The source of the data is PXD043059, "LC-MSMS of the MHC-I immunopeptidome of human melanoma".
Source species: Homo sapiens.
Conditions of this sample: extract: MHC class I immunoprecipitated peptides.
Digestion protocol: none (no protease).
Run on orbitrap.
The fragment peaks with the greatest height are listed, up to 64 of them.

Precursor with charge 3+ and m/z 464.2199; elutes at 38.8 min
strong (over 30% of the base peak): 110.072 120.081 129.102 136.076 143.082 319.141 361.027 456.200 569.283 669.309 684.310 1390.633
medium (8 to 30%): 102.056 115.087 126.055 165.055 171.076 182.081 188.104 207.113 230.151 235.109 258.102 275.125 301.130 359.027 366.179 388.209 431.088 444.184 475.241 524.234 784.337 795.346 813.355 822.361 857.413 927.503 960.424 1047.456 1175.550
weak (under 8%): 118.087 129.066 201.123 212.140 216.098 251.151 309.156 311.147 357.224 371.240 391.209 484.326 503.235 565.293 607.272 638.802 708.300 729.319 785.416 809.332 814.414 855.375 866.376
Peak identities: y(1) (182.081), y(2) (319.141), y(3) (456.200), y(4) (569.283), y(5) (684.310), y(6) (813.355), y(7) (960.424), y(8) (1047.456), y(8) 2+ (524.234), y(9) (1175.550), y(10) 2+ (638.802), b(2) (216.098), b(7) (822.361), y(2)-H2O (301.130), y(6)-H2O (795.346), b(4)-H2O 2+ (207.113), a(2) (188.104), precursor (1390.633), internal-TK-H2O (212.140), internal-TK (230.151), internal-SF (235.109), internal-IH (251.151), internal-HH (275.125), internal-DIH (366.179), internal-IHH (388.209), internal-DIHH (503.235), Imm-E (102.056), Imm-H (110.072), Imm-F (120.081), Imm-Y (136.076)
Leading candidate: NTKSFEDIHHY
Confidence: firm, 99%
Modified residues: none; Precursor error: +4.7 ppm; Intensity explained: 59%; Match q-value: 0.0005; Residues the ladder does not order: none